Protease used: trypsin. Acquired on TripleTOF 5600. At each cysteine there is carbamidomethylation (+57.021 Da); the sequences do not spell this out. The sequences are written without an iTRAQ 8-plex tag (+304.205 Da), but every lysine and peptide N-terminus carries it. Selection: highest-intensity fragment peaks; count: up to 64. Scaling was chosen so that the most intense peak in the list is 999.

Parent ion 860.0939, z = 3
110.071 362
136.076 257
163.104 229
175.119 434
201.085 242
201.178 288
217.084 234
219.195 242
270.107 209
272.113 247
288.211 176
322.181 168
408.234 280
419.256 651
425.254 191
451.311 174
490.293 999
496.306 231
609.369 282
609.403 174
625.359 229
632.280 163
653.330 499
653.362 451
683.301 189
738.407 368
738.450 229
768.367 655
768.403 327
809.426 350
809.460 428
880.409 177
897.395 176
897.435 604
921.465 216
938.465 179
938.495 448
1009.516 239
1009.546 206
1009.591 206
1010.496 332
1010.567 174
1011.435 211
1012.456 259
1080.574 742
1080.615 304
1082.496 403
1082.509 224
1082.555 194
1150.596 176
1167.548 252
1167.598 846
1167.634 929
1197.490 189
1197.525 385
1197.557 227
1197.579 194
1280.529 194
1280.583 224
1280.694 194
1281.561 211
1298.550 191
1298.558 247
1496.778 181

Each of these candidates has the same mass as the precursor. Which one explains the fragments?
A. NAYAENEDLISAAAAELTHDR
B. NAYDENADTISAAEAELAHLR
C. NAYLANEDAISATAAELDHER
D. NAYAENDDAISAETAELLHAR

NAYDENADTISAAEAELAHLR, option B.

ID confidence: secure
Assignments:
175.119 → y1
425.254 → y3
496.306 → y4
809.460 → y7
938.495 → y8
1009.546 → y9
1080.574 → y10
1167.598 → y11
1280.694 → y12
1496.778 → y14
419.256 → b1
490.293 → b2
653.362 → b3
897.435 → b5
1082.509 → b7
1197.525 → b8
1298.558 → b9
408.234 → y3-NH3
921.465 → y8-NH3
1150.596 → y11-NH3
880.409 → b5-NH3
1280.583 → b9-H2O
1281.561 → b9-NH3
625.359 → a3
201.085 → internal-AE
110.071 → imm. H
136.076 → imm. Y